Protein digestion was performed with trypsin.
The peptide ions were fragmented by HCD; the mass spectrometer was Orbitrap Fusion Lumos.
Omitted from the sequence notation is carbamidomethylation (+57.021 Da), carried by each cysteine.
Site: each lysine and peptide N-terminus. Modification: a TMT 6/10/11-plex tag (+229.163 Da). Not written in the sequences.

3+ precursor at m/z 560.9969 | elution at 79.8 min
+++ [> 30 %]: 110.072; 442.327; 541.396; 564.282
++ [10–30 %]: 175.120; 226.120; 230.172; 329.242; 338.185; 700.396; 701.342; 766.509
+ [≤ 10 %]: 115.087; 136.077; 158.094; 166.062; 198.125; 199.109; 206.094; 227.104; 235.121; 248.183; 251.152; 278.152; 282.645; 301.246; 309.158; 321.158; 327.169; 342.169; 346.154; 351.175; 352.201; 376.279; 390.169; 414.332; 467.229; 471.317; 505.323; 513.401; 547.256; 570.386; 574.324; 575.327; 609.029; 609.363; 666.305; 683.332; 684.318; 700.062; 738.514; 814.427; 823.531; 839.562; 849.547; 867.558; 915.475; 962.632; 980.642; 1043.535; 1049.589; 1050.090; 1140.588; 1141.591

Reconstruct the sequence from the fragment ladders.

A precursor at m/z 560.9969 with charge 3+ means a neutral mass of 1679.969 Da.

Take water plus a proton (19.018) as the start and read the y series from the C-terminus:
y1 175.120: +156.102 = R
y2 338.185: +163.065 = Y
y3 467.229: +129.044 = E
y4 564.282: +97.053 = P
y5 701.342: +137.060 = H
y6 814.427: +113.085 = L/I
y7 915.475: +101.048 = T
y8 1043.535: +128.060 = Q
y9 1140.588: +97.053 = P
Intact peptide (MH+) less the final y ion: 540.39 = a gap, not read here

Starting from a proton (1.007), the b series reads from the N-terminus:
b1 329.242: +328.235 = V with the terminal +229.16
b2 442.327: +113.085 = L/I
b3 541.396: +99.069 = V
b5 766.509: +225.113 = a mass that would fit P + Q
b6 867.558: +101.049 = T
b7 980.642: +113.084 = L/I

We match the spectrum to VLVPQTIHPEYR, calculated mass 1679.956 Da. The masses do not tell L from I, so that choice is not read from the ladders.

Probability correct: 99%
Labelled peaks:
110.072: Imm-H
136.077: Imm-Y
158.094: y1-NH3
175.120: y1
198.125: internal-PQ-CO
199.109: internal-PE-CO
226.120: internal-PQ
227.104: internal-PE
230.172: cleaved tag
235.121: internal-HP
251.152: internal-IH
282.645: y4++
301.246: a1
309.158: internal-PQT-H2O
321.158: y2-NH3
327.169: internal-PQT
329.242: b1
338.185: y2
342.169: y5-H2O++
351.175: y5++
352.201: internal-TIH
390.169: internal-PEY
414.332: a2
442.327: b2
467.229: y3
513.401: a3
541.396: b3
547.256: y4-NH3
564.282: y4
683.332: y5-H2O
684.318: y5-NH3
701.342: y5
738.514: a5
766.509: b5
814.427: y6
839.562: a6
849.547: b6-H2O
867.558: b6
915.475: y7
962.632: b7-H2O
980.642: b7
1043.535: y8
1140.588: y9
1141.591: y9 isotope